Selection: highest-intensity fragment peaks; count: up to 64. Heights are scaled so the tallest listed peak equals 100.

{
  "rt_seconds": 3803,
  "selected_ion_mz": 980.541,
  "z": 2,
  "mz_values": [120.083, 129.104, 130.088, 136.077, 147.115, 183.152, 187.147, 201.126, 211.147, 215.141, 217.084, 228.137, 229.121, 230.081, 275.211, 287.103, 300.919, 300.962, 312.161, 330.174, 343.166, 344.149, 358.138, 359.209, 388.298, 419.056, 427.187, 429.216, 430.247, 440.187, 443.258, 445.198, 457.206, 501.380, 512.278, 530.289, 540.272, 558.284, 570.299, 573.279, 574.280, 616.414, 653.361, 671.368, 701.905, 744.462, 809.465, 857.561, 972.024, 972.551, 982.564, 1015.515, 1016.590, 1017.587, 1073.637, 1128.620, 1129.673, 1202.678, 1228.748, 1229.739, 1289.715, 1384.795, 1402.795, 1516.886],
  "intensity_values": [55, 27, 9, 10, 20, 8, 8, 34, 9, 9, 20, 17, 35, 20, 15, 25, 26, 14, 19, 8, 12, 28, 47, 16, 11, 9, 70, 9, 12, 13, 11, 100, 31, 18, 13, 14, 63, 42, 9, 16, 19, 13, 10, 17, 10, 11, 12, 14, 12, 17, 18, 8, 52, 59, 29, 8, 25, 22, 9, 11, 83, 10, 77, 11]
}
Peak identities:
| m/z | ion |
|---|---|
| 445.198 | b4 |
| 1289.715 | y11 |
| 1402.795 | y12 |
| 427.187 | b4-H2O |
| 540.272 | b5-H2O |
| 558.284 | b5 |
| 229.121 | b2 |
| 201.126 | a2 |
| 1073.637 | y9 |
| 344.149 | b3 |
| 129.104 | y1-H2O |
| 1202.678 | y10 |
| 147.115 | y1 |
| 217.084 | internal DT |
| 501.380 | y4 |
| 671.368 | b6 |
| 275.211 | y2 |
| 857.561 | y7 |
| 530.289 | a5 |
| 616.414 | y5 |
| 972.024 | p-NH3^2 |
| 443.258 | internal LDTI |
| 388.298 | y3 |
| 744.462 | y6 |
| 653.361 | b6-H2O |
| 701.905 | y12^2 |
| 1384.795 | y12-H2O |
| 130.088 | y1-NH3 |
| 215.141 | internal TI |
| 187.147 | internal TI-CO |
Peptide: DLDTILSETDIQDLLKK, high, 99%
Modified residues: none; Calculated mass: 1959.0412 Da; Share of listed intensity explained: 57%; Cleavages seen: 14 of 16; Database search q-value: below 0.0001; Order not shown by the fragments: D1-L2, T9-D10

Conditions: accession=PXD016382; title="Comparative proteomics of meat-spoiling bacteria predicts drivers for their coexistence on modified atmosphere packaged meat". Experimental condition: material: bacterial cells; medium: meat simulation medium; time: exponential growth phase. Enzymatic digestion was performed using trypsin. The mass spectrometer used was Q Exactive HF-X, with HCD as the fragmentation method.